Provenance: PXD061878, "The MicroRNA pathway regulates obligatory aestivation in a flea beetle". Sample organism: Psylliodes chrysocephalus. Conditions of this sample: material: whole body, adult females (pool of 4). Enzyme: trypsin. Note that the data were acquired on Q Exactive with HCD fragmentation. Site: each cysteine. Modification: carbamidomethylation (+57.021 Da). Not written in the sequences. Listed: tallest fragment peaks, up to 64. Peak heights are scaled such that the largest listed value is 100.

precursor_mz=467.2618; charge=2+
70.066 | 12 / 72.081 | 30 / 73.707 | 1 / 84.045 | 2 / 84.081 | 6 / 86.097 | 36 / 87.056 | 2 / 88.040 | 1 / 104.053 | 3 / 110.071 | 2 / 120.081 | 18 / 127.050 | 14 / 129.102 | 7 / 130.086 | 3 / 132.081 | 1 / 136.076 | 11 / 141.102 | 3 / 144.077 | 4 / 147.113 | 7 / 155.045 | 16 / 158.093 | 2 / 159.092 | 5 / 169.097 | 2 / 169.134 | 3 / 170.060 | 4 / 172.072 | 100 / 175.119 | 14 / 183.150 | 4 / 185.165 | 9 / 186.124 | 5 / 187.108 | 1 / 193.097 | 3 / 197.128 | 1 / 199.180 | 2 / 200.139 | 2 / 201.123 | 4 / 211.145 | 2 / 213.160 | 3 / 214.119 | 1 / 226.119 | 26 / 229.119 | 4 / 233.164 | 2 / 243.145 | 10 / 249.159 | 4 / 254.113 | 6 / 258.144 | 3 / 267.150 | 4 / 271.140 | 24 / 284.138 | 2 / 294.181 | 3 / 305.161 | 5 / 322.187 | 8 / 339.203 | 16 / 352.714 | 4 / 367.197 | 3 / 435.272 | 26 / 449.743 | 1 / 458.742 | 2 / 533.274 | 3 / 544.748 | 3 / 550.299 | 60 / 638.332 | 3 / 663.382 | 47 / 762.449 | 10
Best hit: GNVLDLFR (prob. 0.99)
Formula: C42H68N12O12
Error: +1.2 ppm
Intensity explained: 72%
Bond coverage: 6 of 7
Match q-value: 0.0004
From protein: Major facilitator superfamily (MFS) profile domain-containing protein (PSYICH_LOCUS12134, A0A9P0D7B3)
Observed mass: 932.509 Da
Annotated peaks: 172.07 (b2), 550.30 (y4), 663.38 (y5), 86.10 (imm(L/I)), 72.08 (imm(V)), 435.27 (y3), 271.14 (b3), 120.08 (imm(F)), 155.05 (b2-17), 175.12 (y1), 243.15 (a3), 762.45 (y6), 185.17 (int(VL-28)), 322.19 (y2), 254.11 (b3-17), 305.16 (y2-17), 186.12 (int(NV-28)), 201.12 (int(LD-28)), 144.08 (a2), 229.12 (int(LD)), 213.16 (int(VL)), 533.27 (y4-17), 367.20 (b4-17), 87.06 (imm(N)), 158.09 (y1-17), 88.04 (imm(D)), 214.12 (int(NV))